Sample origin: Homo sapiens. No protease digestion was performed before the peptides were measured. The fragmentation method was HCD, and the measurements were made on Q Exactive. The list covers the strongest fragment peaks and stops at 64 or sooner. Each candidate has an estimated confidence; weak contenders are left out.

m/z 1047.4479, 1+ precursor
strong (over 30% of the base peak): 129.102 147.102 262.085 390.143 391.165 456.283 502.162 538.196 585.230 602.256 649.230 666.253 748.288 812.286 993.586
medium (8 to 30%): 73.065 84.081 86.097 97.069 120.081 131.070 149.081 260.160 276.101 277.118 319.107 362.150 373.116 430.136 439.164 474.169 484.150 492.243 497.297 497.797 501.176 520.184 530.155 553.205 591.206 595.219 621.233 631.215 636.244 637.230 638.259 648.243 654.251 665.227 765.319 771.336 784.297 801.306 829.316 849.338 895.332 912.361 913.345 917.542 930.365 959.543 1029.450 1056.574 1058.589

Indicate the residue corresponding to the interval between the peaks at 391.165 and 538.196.
The match is methionine (M) with oxidation: gap 147.031, residue mass 147.035.

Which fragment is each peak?
771.336 -> y7, 277.118 -> b2, 391.165 -> b3, 538.196 -> b4, 595.219 -> b5, 666.253 -> b6, 829.316 -> b7, 930.365 -> b8, 492.243 -> y5-18, 520.184 -> b4-18, 602.256 -> b6-64, 648.243 -> b6-18, 649.230 -> b6-17, 765.319 -> b7-64, 812.286 -> b7-17, 912.361 -> b8-18, 913.345 -> b8-17, 638.259 -> a6, 276.101 -> int. M(ox)GA, 319.107 -> int. NM(ox)G, 390.143 -> int. NM(ox)GA, 439.164 -> int. M(ox)GAY, 120.081 -> imm F

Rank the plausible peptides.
{"FENM(ox)GAYTV": "firm, 99%"}

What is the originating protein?
Ornithine decarboxylase (ODC1, P11926), residues 383 to 391.